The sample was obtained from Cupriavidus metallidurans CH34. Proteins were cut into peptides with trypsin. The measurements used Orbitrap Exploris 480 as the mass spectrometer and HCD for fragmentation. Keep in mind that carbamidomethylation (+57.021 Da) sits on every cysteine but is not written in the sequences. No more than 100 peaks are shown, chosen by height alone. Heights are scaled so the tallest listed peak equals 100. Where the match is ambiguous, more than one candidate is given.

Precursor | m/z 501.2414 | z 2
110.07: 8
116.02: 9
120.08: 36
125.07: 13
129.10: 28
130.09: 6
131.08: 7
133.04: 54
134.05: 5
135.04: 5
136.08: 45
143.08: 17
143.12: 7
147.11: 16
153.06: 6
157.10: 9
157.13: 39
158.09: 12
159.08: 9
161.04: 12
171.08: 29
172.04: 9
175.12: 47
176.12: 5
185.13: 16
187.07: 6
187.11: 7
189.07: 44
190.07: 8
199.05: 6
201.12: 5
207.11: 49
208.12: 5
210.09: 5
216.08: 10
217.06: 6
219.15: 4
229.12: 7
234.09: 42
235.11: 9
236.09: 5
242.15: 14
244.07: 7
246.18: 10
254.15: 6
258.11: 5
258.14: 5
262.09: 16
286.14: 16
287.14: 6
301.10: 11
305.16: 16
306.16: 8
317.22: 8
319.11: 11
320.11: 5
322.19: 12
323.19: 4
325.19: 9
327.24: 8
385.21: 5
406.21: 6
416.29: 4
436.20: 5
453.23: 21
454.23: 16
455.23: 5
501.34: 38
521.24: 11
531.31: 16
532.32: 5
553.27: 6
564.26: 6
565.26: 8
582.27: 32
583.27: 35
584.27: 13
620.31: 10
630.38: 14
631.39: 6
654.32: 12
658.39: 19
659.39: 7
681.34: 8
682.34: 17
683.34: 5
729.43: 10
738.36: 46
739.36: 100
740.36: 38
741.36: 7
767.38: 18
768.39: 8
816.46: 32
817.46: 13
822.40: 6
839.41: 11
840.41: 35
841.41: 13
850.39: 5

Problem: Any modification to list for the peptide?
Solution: No modifications to list.

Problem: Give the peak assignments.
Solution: 120.08 (immonium F) | 129.10 (y1-H2O) | 130.09 (y1-NH3) | 133.04 (immonium C(cam)) | 134.05 (immonium C(cam)+i) | 136.08 (immonium Y) | 147.11 (y1) | 207.11 (a2) | 208.12 (a2+i) | 235.11 (b2) | 246.18 (y2) | 406.21 (y3) | 521.24 (y4) | 620.31 (y5) | 767.38 (y6) | 768.39 (y6+i)

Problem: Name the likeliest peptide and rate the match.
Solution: AYFVDCVK [confident]

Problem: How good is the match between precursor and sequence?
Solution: m/z (calc) = 501.2417; error = -0.6 ppm.